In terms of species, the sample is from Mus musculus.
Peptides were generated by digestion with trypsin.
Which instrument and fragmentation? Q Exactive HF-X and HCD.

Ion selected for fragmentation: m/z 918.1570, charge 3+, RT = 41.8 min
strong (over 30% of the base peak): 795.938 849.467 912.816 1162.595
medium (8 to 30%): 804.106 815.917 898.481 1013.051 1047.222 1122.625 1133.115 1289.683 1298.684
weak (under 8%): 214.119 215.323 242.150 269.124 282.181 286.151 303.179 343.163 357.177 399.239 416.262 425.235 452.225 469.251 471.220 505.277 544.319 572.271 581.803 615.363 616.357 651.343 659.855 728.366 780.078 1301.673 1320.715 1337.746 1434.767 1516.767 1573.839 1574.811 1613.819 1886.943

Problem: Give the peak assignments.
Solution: y2 = 303.179 | y3 = 416.262 | y4 = 544.319 | y5 = 615.363 | y7 = 849.467 | y7++ = 425.235 | y10 = 1162.595 | y10++ = 581.803 | y11++ = 659.855 | y14++ = 815.917 | y18++ = 1013.051 | b3 = 214.119 | b4 = 343.163 | b5 = 471.220 | b6 = 572.271 | b7 = 728.366 | b10++ = 505.277 | b11 = 1122.625 | b13 = 1320.715 | b14 = 1434.767 | b15++ = 795.938 | b24++ = 1289.683 | y2-NH3 = 286.151 | y3-NH3 = 399.239 | y11-NH3 = 1301.673 | y11-NH3++ = 651.343 | y13-NH3 = 1516.767 | y14-NH3 = 1613.819 | y20-NH3++ = 1133.115 | b15-NH3 = 1573.839 | b18-NH3 = 1886.943 | internal QL = 242.150 | internal LPA = 282.181 | internal VEQ = 357.177 | internal PTNR = 469.251

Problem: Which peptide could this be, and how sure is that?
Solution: GGVEQTRLPAIPTNRPSEPHAQLQR
Probability correct: 0.99
Alternatives: none in contention

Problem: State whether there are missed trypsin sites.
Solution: Missed cleavages: 1; C-terminal to R7.

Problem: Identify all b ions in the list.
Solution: b3, b4, b5, b6, b7, b10, b11, b13, b14, b15 and b24.